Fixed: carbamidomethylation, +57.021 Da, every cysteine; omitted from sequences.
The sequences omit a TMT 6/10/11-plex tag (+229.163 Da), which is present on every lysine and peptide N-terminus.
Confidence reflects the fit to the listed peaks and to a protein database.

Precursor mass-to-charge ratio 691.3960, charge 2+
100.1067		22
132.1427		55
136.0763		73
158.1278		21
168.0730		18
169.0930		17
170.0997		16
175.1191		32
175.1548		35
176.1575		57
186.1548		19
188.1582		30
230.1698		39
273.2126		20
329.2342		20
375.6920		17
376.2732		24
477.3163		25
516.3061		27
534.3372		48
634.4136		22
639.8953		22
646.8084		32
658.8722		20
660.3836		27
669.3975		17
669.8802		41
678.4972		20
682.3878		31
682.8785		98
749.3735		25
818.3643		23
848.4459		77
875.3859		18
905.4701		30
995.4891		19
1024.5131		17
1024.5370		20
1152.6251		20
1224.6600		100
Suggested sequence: AGGNYGVGTK
ID confidence: 90%
Mods: only the fixed ones
Elemental formula: C55[13C]8H102N14[15N]2O18
Monoisotopic mass: 1380.7767 Da
Mass error: +0.5 ppm
Intensity explained: 39%
Bonds covered: 5 of 9
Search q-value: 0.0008
Observed mass: 1380.777 Da
Order taken from the database: A1-G2, G3-G6
Labelled peaks: y1 376.2732, y2 477.3163, y3 534.3372, y8 1024.5370, b6 749.3735, b7 848.4459, b8 905.4701, a1 273.2126, prec-H2O²⁺ 682.3878, prec-NH3²⁺ 682.8785, Imm-Y 136.0763, whole tag 230.1698

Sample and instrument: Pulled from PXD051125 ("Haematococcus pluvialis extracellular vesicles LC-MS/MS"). Sample conditions: organism: Haematococcus pluvialis; material: extracellular vesicles from culture medium; treatment: high light (350 µmol/m2/s) and sodium acetate (45 mM) stress; extract: exosome protein extraction kit, tryptic peptides; method: TMT labelling, HPLC fractionation, LC-MS/MS. For digestion, trypsin was used.